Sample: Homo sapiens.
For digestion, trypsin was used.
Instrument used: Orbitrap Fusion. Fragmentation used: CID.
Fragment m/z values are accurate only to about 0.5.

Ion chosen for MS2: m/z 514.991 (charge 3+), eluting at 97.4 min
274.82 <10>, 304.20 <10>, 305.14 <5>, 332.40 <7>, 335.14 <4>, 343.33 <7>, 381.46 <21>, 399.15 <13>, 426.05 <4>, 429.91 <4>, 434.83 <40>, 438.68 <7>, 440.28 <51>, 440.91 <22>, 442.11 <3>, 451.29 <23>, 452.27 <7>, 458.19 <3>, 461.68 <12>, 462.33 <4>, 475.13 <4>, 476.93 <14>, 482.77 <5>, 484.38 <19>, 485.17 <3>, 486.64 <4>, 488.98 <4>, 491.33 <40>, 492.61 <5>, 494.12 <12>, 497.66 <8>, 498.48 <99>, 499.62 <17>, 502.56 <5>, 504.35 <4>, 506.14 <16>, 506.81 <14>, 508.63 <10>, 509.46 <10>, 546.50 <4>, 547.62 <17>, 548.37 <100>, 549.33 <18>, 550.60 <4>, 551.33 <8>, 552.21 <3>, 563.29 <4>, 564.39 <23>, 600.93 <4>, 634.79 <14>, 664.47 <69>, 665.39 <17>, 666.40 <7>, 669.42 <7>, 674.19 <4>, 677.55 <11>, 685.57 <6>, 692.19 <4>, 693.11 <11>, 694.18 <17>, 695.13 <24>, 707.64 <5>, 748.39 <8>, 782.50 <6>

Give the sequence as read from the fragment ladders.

The precursor, m/z 514.991 with charge state 3+, has neutral mass 1541.951 Da.

The y ladder begins at 19.018 (water plus a proton) and is read from the C-terminus:
y1 451.29: +432.27 = K(+304.21)
y2 548.37: +97.08 = P
y3 685.57: +137.20 = H
y4 782.50: +96.93 = P
End of the y ladder to MH+: 760.46 = unidentified residues

b ladder, starting at 1.007 for a proton, read from the N-terminus:
b2 551.33: +550.32 = possibly D + M, or F + V, or M(+15.99) + V, after taking off the terminal +304.21
b3 664.47: +113.14 = L/I

Given the precursor mass, the b ion at 664.47 and the y ion at 782.50 break bonds that are 97.00 apart: P

What the steps support is <550.32>LPPHPK(tmtpro); they leave the rest open. Each L may be isoleucine.

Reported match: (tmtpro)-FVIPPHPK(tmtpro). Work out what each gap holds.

- (tmtpro)-FV: calculated 550.344, observed 550.32
The peptide's calculated mass is 1541.958 Da.

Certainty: 99%
Explained peaks:
| m/z | ion |
|---|---|
| 274.82 | y2++ |
| 381.46 | b4++ |
| 440.28 | y5++ |
| 451.29 | y1 |
| 498.48 | b6++ |
| 548.37 | y2 |
| 549.33 | y2 M+1 |
| 551.33 | b2 |
| 552.21 | b2 M+1 |
| 664.47 | b3 |
| 665.39 | b3 M+1 |
| 685.57 | y3 |
| 782.50 | y4 |